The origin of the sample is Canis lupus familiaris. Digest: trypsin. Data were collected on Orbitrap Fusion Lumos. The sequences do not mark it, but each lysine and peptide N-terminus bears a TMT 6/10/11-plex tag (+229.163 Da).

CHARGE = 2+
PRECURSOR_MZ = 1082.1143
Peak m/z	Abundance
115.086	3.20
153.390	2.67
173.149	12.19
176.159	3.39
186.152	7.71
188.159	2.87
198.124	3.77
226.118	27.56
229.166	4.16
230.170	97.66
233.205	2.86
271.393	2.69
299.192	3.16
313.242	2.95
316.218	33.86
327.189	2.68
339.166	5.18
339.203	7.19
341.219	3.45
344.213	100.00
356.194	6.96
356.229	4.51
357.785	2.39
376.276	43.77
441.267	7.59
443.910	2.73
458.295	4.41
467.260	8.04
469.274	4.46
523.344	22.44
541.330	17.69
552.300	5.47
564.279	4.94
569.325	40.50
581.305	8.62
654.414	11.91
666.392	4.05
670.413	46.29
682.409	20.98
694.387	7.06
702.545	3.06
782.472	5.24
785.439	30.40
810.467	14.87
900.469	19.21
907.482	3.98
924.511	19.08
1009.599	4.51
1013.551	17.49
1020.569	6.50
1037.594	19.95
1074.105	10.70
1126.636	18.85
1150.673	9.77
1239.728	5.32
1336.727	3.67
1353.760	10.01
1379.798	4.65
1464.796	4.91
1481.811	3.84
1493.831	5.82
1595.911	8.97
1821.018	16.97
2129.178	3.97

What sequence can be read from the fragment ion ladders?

The precursor has m/z 1082.1143 and charge 2+, which gives a neutral mass of 2162.214 Da.

y ladder (C-terminus first), start = water + proton (19.018):
y1 376.276: +357.258 = K(+229.16)
y2 523.344: +147.068 = F
y3 670.413: +147.069 = F
y4 785.439: +115.026 = D
y5 900.469: +115.030 = D
y6 1013.551: +113.082 = L/I
y7 1126.636: +113.085 = L/I
y8 1239.728: +113.092 = L/I
y9 1353.760: +114.032 = N
y10 1481.811: +128.051 = Q
Between the last y ion and the whole peptide (MH+): 681.41 = unidentified residues

b ions in order from the N-terminus, measured from a proton (1.007):
b1 344.213: +343.206 = N with the terminal +229.16
b2 441.267: +97.054 = P
b3 569.325: +128.058 = Q
b4 682.409: +113.084 = L/I
b5 810.467: +128.058 = Q
b6 924.511: +114.044 = N
b7 1037.594: +113.083 = L/I
b8 1150.673: +113.079 = L/I

Matched to NPQLQNLLLDDFFK, 2162.214 Da calc. Note that the steps do not separate L from I.

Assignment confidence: 99%
Labelled peaks: 344.213 = b1, 230.170 = whole tag, 670.413 = y3, 376.276 = y1, 569.325 = b3, 316.218 = a1, 785.439 = y4, 226.118 = internal-PQ, 523.344 = y2, 682.409 = b4, 1037.594 = b7, 900.469 = y5, 924.511 = b6, 1126.636 = y7, 541.330 = a3, 1013.551 = y6, 810.467 = b5, 654.414 = a4, 1353.760 = y9, 1150.673 = b8, 581.305 = internal-PQLQN, 467.260 = internal-PQLQ, 441.267 = b2, 339.203 = internal-PQL, 694.387 = internal-PQLQNL, 356.194 = internal-LQN, 1020.569 = b7-17, 552.300 = b3-17, 1239.728 = y8, 782.472 = a5, 1464.796 = y10-17, 1009.599 = a7, 469.274 = internal-LQNL, 907.482 = b6-17, 1481.811 = y10, 198.124 = internal-PQ-28, 1336.727 = y9-17, 341.219 = internal-NLL